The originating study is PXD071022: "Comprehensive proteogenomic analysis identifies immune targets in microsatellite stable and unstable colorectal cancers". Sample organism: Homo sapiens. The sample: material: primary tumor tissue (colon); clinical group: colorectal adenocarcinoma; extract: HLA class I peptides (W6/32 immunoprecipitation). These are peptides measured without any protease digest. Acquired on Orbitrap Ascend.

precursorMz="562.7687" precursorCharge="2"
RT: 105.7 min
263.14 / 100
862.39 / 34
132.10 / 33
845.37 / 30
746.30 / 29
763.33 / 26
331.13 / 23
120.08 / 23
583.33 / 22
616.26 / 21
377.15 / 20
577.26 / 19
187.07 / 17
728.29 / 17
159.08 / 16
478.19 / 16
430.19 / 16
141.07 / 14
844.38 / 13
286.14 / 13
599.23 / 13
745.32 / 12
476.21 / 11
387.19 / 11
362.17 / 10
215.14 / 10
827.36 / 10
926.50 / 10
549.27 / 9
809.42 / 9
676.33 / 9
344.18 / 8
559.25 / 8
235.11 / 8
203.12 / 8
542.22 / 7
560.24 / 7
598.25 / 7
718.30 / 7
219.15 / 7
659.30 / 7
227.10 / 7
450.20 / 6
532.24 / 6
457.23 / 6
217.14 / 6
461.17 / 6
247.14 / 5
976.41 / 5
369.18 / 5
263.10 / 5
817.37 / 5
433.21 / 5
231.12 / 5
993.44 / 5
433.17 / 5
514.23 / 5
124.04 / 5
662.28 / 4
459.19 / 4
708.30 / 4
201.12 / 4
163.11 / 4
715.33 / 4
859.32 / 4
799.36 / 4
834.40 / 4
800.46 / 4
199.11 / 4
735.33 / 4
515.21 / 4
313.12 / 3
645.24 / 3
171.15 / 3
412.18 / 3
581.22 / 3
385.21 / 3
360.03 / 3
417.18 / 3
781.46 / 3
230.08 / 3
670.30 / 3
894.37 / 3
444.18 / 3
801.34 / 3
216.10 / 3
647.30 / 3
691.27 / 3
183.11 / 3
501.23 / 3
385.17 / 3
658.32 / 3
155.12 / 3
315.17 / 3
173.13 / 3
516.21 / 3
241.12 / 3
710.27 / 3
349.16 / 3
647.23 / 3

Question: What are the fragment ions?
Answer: [(263.14, "y2"), (862.39, "b8"), (132.10, "y1"), (845.37, "b8-NH3"), (746.30, "b7-NH3"), (763.33, "b7"), (331.13, "int(TND)"), (120.08, "imm. F"), (616.26, "b6"), (377.15, "int(NDF)"), (187.07, "b2"), (159.08, "a2"), (478.19, "int(TNDF)"), (430.19, "int(VTND)"), (844.38, "b8-H2O"), (286.14, "b3"), (599.23, "b6-NH3"), (745.32, "b7-H2O"), (476.21, "int(NDFV)"), (387.19, "b4"), (362.17, "int(DFV)"), (235.11, "int(DF-CO)"), (203.12, "int(VM-CO)"), (598.25, "b6-H2O"), (219.15, "int(FV-CO)"), (247.14, "int(FV)"), (976.41, "b9-NH3"), (369.18, "b4-H2O"), (263.10, "int(DF)"), (231.12, "int(VM)"), (993.44, "b9"), (201.12, "int(VT)"), (834.40, "a8"), (735.33, "a7"), (313.12, "int(TND-H2O)"), (230.08, "int(ND)"), (216.10, "int(TN)"), (183.11, "int(VT-H2O)"), (501.23, "b5"), (315.17, "int(VTN)"), (173.13, "int(VT-CO)")]

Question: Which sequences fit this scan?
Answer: {"GEVTNDFVML": "99%"}

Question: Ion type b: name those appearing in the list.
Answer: b2, b3, b4, b5, b6, b7, b8 and b9.

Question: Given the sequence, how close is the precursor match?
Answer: Calculated m/z 562.7683 implies an error of +0.8 ppm.